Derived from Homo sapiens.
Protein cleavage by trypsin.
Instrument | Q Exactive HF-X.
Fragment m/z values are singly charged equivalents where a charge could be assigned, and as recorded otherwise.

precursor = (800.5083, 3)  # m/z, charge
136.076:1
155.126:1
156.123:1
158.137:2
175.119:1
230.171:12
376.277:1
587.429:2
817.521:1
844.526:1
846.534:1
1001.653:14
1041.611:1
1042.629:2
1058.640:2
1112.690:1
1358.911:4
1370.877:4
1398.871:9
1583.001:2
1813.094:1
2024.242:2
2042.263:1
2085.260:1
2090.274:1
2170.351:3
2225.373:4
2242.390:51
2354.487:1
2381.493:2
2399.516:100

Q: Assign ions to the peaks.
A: 376.277 (y1), 1001.653 (y5), 1358.911 (y6), 1583.001 (y8), 1813.094 (y10), 587.429 (b1), 817.521 (b3), 1041.611 (b5), 1398.871 (b6), 2024.242 (b10), 1370.877 (a6), 2399.516 (precursor), 230.171 (tag ion)

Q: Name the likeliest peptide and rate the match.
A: [TMT6plex]-K[TMT6plex]TESHK[TMT6plex]PGK[TMT6plex]NK[TMT6plex] (99%)

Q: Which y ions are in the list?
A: y1, y5, y6, y8 and y10.

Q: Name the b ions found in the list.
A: b1, b3, b5, b6 and b10.

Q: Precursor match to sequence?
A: A theoretical m/z of 800.5084 puts the error at -0.2 ppm.